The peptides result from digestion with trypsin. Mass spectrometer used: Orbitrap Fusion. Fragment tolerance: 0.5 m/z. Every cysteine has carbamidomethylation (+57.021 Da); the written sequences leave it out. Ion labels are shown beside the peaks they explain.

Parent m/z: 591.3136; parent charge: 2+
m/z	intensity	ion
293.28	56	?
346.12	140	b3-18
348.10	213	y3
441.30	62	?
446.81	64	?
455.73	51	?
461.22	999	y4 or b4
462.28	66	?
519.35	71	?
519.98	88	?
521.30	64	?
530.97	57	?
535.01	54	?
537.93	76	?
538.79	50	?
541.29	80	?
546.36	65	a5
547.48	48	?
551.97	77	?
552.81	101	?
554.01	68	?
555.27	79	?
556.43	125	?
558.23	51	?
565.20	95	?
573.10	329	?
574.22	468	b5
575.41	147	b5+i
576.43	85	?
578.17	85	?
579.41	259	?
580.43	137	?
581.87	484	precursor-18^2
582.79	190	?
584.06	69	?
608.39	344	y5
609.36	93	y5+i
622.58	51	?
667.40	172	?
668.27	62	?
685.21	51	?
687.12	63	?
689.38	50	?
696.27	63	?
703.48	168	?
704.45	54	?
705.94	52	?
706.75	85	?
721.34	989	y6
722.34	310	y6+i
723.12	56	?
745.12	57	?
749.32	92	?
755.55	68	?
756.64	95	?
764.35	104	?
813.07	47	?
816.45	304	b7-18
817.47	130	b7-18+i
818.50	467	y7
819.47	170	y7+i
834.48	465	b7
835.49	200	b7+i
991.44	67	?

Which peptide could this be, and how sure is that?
{"YSIPLFLSQN": "confident"}

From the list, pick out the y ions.
y3, y5, y6 and y7.